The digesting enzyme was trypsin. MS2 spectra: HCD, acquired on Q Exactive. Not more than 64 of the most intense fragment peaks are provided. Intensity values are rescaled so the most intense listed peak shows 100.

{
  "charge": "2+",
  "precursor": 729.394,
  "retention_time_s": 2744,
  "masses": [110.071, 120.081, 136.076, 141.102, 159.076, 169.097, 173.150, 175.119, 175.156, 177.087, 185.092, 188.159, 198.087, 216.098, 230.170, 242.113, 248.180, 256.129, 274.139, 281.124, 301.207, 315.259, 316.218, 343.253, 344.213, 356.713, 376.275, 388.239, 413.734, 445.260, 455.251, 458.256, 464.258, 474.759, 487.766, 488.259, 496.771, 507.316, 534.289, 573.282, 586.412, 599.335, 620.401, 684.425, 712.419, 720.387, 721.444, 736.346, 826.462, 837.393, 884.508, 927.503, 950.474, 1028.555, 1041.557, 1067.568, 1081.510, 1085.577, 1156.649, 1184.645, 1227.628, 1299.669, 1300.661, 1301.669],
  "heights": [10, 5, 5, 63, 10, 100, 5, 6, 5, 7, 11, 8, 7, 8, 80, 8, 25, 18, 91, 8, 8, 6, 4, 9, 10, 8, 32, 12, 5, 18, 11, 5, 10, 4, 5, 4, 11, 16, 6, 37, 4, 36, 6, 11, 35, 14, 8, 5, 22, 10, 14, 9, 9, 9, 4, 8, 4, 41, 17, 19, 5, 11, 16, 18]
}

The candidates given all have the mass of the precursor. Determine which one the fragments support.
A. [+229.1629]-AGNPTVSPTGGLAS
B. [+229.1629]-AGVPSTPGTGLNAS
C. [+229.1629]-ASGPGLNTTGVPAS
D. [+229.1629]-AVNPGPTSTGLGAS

Best fit: C

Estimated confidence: confident, 99%
Matched peaks:
| m/z | ion |
|---|---|
| 274.139 | y3 |
| 230.170 | whole tag |
| 1085.577 | b10 |
| 599.335 | b5 |
| 712.419 | b6 |
| 826.462 | b7 |
| 1184.645 | b11 |
| 445.260 | b3 |
| 256.129 | y3-18 |
| 1156.649 | a11 |
| 720.387 | precursor-18^2 |
| 388.239 | b2 |
| 684.425 | a6 |
| 159.076 | y2-18 |
| 1028.555 | b9 |
| 927.503 | b8 |
| 1067.568 | b10-18 |
| 301.207 | b1 |
| 242.113 | internal SGP |
| 177.087 | y2 |